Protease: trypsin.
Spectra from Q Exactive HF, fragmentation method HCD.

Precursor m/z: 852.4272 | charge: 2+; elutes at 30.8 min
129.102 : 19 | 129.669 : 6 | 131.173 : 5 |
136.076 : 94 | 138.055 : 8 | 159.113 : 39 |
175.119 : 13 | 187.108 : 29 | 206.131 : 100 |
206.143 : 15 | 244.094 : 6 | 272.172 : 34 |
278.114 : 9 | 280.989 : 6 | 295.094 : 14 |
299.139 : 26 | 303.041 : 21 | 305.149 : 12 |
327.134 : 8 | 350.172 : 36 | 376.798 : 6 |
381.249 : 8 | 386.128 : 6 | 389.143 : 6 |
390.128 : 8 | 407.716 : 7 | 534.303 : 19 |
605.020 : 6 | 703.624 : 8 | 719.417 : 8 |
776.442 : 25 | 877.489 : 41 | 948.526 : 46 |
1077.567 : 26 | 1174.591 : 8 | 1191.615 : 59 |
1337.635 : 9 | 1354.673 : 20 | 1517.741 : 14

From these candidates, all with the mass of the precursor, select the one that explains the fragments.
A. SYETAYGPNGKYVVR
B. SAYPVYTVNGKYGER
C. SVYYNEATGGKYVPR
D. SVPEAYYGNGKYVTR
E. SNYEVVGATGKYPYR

Select C (SVYYNEATGGKYVPR).

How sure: 0.99
Identified fragments: 136.076 imm(Y); 159.113 a(2); 175.119 y(1); 187.108 b(2); 244.094 int(NE); 272.172 y(2); 278.114 int(YN); 299.139 int(YY-CO); 327.134 int(YY); 350.172 b(3); 534.303 y(4); 719.417 y(6); 776.442 y(7); 877.489 y(8); 948.526 y(9); 1077.567 y(10); 1174.591 y(11)-NH3; 1191.615 y(11); 1354.673 y(12); 1517.741 y(13)